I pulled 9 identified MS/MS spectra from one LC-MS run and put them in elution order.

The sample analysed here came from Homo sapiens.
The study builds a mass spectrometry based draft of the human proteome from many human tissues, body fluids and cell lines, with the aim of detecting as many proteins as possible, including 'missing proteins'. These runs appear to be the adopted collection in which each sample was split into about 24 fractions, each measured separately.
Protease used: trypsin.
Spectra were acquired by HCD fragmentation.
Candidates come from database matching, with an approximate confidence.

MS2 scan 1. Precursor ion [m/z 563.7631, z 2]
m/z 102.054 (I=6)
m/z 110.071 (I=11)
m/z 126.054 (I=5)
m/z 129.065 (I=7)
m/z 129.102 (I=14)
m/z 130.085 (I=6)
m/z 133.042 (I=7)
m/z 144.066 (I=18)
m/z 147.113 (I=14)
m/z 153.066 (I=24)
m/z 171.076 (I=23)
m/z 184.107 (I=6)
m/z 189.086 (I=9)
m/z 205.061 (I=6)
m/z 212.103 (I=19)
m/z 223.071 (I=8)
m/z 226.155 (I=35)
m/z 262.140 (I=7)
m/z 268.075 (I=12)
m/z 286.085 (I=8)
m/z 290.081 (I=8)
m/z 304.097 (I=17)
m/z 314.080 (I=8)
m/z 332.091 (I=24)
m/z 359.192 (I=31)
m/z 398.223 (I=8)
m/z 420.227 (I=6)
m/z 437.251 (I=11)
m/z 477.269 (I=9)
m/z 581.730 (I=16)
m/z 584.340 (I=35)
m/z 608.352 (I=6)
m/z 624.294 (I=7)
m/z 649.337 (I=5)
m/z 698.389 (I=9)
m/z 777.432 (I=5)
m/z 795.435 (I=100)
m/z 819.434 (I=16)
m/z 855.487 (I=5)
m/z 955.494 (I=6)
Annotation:
- 147.11: y1+
- 262.14: y2+
- 359.19: y3+
- 584.34: y5+
- 698.39: y6+
- 795.44: y7+
- 398.22: y7++
- 332.09: b2+
- 129.10: y1-H2O+
- 130.09: y1-NH3+
- 777.43: y7-H2O+
- 314.08: b2-H2O+
- 144.07: a1+
- 304.10: a2+
- 184.11: internal PN-CO
- 212.10: internal PN
- 226.16: internal PK
- 437.25: internal PNPK
- 102.05: imm. E
- 133.04: imm. C(cam)
Peptide matches:
* (+42.01)-EC(+57.02)PNPKPDK: 99%
Elemental formula: C47H75N13O17S; Organism: Homo sapiens; Measured neutral mass: 1125.512 Da

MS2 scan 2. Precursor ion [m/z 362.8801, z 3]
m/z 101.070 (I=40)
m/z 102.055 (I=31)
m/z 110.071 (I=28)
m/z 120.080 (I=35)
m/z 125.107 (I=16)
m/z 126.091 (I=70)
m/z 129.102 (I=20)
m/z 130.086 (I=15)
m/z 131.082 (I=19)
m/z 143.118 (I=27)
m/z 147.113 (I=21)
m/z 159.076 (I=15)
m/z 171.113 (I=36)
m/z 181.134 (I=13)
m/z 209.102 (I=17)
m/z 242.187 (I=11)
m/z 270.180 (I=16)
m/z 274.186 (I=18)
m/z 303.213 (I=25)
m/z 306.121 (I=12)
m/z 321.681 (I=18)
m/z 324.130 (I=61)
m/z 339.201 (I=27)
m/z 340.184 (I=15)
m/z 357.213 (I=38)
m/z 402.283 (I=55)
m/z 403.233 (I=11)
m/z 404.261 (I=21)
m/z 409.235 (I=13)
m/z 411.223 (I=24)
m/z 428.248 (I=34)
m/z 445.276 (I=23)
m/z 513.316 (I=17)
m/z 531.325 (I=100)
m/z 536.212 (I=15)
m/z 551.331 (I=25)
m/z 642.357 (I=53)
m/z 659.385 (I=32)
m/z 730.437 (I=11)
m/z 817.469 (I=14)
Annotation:
- 147.11: y1+
- 303.21: y2+
- 402.28: y3+
- 531.33: y4+
- 659.39: y5+
- 409.24: y7++
- 171.11: b1+
- 270.18: b2+
- 357.21: b3+
- 428.25: b4+
- 129.10: y1-H2O+
- 130.09: y1-NH3+
- 513.32: y4-H2O+
- 642.36: y5-NH3+
- 321.68: y5-NH3++
- 339.20: b3-H2O+
- 340.18: b3-NH3+
- 411.22: b4-NH3+
- 143.12: a1+
- 242.19: a2+
- 131.08: internal SA-CO
- 159.08: internal SA
- 101.07: imm. Q
- 102.06: imm. E
Peptide matches:
* (+42.01)-KVSAQEVRK: 99%
Elemental formula: C46H83N15O15; Organism: Homo sapiens; Measured neutral mass: 1085.618 Da

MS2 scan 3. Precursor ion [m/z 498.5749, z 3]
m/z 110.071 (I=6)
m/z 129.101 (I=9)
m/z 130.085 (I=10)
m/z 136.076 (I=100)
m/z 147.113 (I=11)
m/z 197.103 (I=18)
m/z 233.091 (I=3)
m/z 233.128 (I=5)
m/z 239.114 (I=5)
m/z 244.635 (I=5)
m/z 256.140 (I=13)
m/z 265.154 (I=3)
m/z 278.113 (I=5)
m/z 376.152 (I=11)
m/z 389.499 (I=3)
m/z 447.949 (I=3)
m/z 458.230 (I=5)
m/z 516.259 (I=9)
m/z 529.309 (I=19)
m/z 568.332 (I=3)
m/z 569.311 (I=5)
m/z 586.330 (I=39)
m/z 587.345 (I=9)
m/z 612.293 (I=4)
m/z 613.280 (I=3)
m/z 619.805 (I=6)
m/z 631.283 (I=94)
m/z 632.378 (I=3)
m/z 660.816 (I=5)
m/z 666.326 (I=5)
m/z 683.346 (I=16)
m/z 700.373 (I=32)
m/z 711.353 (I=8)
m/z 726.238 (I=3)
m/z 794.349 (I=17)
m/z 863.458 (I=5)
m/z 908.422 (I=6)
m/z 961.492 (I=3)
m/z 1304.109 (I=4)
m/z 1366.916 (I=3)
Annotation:
- 147.11: y1+
- 529.31: y4+
- 586.33: y5+
- 700.37: y6+
- 256.14: b2+
- 516.26: b4+
- 631.28: b5+
- 794.35: b6+
- 129.10: y1-H2O+
- 130.09: y1-NH3+
- 569.31: y5-NH3+
- 683.35: y6-NH3+
- 239.11: b2-NH3+
- 278.11: internal YN
- 376.15: internal PYD
- 136.08: imm. Y
Peptide matches:
* (+42.01)-GRPYDYNGPREK: 99%
Elemental formula: C65H96N20O21; Organism: Homo sapiens; Measured neutral mass: 1492.703 Da

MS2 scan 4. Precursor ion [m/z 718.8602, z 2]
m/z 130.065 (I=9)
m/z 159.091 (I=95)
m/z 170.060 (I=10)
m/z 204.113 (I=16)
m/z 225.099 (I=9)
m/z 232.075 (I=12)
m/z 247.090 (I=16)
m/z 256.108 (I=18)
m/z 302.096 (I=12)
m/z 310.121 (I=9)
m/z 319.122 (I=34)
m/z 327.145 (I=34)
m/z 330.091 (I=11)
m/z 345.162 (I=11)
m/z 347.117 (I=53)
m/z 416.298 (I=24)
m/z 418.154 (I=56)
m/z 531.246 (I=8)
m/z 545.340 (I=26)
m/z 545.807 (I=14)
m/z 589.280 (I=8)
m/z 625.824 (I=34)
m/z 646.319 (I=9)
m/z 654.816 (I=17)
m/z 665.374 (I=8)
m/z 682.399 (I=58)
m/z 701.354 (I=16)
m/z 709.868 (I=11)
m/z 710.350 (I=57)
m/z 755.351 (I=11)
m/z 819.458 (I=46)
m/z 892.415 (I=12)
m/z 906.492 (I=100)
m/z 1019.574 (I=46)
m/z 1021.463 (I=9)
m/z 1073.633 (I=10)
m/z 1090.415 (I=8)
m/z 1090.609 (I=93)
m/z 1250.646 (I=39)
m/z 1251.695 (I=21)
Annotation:
- 416.30: y3+
- 545.34: y4+
- 682.40: y5+
- 819.46: y6+
- 906.49: y7+
- 1019.57: y8+
- 1090.61: y9+
- 545.81: y9++
- 1250.65: y10+
- 625.82: y10++
- 347.12: b2+
- 418.15: b3+
- 665.37: y5-NH3+
- 319.12: a2+
- 710.35: precursor-NH3++
- 225.10: internal SH
- 232.08: internal C(+57.02)A
- 159.09: imm. W
Peptide matches:
* WC(+57.02)ALSHHERLK: 99%
Elemental formula: C63H97N21O16S; Organism: Homo sapiens; Measured neutral mass: 1435.706 Da

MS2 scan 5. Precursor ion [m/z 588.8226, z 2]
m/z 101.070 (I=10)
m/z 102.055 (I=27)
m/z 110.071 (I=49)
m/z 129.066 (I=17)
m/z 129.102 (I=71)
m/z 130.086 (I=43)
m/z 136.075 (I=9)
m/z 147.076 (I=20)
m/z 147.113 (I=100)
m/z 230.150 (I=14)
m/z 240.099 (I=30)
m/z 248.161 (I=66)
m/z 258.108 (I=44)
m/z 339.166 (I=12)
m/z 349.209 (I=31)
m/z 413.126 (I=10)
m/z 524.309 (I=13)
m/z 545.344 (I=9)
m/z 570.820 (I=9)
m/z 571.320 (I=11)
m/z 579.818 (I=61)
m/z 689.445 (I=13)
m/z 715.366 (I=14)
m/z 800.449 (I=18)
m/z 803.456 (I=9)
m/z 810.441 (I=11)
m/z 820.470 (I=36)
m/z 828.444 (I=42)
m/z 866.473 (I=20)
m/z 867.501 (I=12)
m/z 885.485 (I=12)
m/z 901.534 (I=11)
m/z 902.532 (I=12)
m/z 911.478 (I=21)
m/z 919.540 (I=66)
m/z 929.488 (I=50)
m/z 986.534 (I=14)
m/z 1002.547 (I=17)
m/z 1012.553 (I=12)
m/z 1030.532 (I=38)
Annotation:
- 147.11: y1+
- 248.16: y2+
- 349.21: y3+
- 820.47: y7+
- 919.54: y8+
- 524.31: y9++
- 258.11: b2+
- 828.44: b7+
- 929.49: b8+
- 1030.53: b9+
- 129.10: y1-H2O+
- 130.09: y1-NH3+
- 230.15: y2-H2O+
- 901.53: y8-H2O+
- 240.10: b2-H2O+
- 339.17: b3-H2O+
- 911.48: b8-H2O+
- 102.06: a1+
- 800.45: a7+
- 1002.55: a9+
- 579.82: precursor-H2O++
- 101.07: imm. Q
- 902.53: y8-H2O+ M+1
Peptide matches:
* EQVMRALTTK: 99%
Elemental formula: C49H89N15O16S; Organism: Homo sapiens; Measured neutral mass: 1175.631 Da

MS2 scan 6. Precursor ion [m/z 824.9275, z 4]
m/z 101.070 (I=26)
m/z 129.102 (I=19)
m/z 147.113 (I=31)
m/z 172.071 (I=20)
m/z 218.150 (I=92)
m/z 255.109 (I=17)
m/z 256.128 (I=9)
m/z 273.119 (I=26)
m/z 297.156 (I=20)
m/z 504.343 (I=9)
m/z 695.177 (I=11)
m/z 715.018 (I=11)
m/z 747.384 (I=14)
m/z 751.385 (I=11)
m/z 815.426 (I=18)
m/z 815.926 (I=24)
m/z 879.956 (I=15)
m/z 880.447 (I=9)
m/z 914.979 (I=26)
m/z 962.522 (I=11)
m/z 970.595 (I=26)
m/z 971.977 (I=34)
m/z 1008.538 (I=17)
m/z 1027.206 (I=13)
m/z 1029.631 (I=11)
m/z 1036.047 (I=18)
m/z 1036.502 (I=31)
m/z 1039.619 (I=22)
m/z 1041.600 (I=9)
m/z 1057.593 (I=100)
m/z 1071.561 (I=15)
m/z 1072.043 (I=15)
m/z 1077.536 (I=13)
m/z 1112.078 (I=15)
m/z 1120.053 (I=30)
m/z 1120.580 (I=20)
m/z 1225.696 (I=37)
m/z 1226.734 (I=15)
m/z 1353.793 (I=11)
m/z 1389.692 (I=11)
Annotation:
- 147.11: y1+
- 218.15: y2+
- 751.39: y13++
- 971.98: y17++
- 1120.05: y20++
- 1008.54: y27+++
- 172.07: b2+
- 273.12: b3+
- 1057.59: b10+
- 1225.70: b12+
- 129.10: y1-H2O+
- 255.11: b3-H2O+
- 256.13: internal SPA
- 297.16: internal PAQ
- 101.07: imm. Q
Peptide matches:
* NGTILRLTTSPAQNAQQLHERIQSSSMDAK at M+1: 90%
Elemental formula: C136H231N45O48S; Organism: Homo sapiens; Measured neutral mass: 3295.681 Da (M+1 peak)

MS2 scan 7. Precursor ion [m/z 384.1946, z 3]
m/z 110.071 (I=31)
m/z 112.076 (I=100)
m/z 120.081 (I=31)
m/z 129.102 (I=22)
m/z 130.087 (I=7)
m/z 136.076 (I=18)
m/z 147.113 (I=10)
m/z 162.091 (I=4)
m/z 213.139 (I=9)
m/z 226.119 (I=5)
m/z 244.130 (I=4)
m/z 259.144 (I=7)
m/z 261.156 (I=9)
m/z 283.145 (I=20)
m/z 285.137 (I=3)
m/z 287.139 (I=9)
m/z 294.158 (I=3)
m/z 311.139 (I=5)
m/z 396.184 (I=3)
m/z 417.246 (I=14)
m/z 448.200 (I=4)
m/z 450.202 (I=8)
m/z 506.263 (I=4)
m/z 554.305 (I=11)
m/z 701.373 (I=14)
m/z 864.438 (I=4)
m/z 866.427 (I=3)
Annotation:
- 147.11: y1+
- 261.16: y2+
- 417.25: y4+
- 554.31: y5+
- 701.37: y6+
- 864.44: y7+
- 287.14: b2+
- 450.20: b3+
- 396.18: b6++
- 129.10: y1-H2O+
- 130.09: y1-NH3+
- 244.13: y2-NH3+
- 112.08: a1+
- 259.14: a2+
- 283.15: internal FY-CO
- 285.14: internal FH
- 294.16: internal HGV
- 311.14: internal FY
- 448.20: internal YFH
- 110.07: imm. H
- 120.08: imm. F
- 136.08: imm. Y
Peptide matches:
* (+42.01)-PFYFHGVNK: 99%
Elemental formula: C57H75N13O13; Organism: Homo sapiens; Measured neutral mass: 1149.562 Da

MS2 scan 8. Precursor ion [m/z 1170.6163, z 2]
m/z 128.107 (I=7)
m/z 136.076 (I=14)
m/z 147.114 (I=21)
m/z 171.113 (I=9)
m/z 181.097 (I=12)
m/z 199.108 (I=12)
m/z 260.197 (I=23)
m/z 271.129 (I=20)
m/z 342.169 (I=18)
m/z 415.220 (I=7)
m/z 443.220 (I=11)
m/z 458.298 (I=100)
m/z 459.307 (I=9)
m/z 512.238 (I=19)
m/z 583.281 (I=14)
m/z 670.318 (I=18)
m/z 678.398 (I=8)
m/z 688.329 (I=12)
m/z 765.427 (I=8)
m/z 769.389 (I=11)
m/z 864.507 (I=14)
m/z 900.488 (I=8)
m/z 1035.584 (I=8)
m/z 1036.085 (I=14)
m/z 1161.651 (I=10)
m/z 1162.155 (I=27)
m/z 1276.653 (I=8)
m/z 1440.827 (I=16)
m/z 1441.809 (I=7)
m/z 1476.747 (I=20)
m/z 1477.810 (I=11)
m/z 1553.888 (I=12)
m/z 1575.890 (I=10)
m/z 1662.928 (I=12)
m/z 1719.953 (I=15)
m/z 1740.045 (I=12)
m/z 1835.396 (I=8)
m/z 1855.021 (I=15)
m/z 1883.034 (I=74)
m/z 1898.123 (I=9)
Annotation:
- 147.11: y1+
- 260.20: y2+
- 458.30: y4+
- 678.40: y6+
- 765.43: y7+
- 271.13: b2+
- 342.17: b3+
- 443.22: b4+
- 688.33: b7+
- 900.49: b9+
- 1476.75: b14+
- 512.24: b5-H2O+
- 583.28: b6-H2O+
- 670.32: b7-H2O+
- 769.39: b8-H2O+
- 128.11: a1+
- 415.22: a4+
- 171.11: internal PT-CO
- 181.10: internal PT-H2O
- 199.11: internal PT
- 136.08: imm. Y
Peptide matches:
* (+42.01)-IDATSASVLASRFDVSGYPTIK: 90%
Elemental formula: C104H166N26O35; Organism: Homo sapiens; Measured neutral mass: 2339.218 Da

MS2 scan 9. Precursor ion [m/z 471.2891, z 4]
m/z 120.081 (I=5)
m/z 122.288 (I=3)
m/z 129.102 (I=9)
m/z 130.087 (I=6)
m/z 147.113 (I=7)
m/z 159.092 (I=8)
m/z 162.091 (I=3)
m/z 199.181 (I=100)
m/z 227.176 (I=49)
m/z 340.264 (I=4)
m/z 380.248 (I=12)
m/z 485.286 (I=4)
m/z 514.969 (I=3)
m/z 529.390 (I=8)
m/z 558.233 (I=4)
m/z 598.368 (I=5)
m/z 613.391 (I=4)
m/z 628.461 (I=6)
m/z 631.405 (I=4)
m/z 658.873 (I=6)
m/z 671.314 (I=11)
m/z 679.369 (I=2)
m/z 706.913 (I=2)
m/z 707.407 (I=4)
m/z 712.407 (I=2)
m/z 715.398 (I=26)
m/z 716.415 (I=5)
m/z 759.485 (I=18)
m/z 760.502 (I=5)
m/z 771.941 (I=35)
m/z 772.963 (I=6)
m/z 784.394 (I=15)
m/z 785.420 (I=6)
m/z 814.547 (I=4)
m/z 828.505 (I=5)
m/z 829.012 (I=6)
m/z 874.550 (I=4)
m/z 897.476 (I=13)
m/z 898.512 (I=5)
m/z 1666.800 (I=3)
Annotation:
- 147.11: y1+
- 759.49: y6+
- 380.25: y6++
- 715.40: y12++
- 771.94: y13++
- 514.97: y13+++
- 227.18: b2+
- 340.26: b3+
- 129.10: y1-H2O+
- 130.09: y1-NH3+
- 199.18: a2+
- 120.08: imm. F
Peptide matches:
* LLLLLNRGDDPVRIFK: 90%
Elemental formula: C87H148N24O22; Organism: Homo sapiens; Measured neutral mass: 1881.127 Da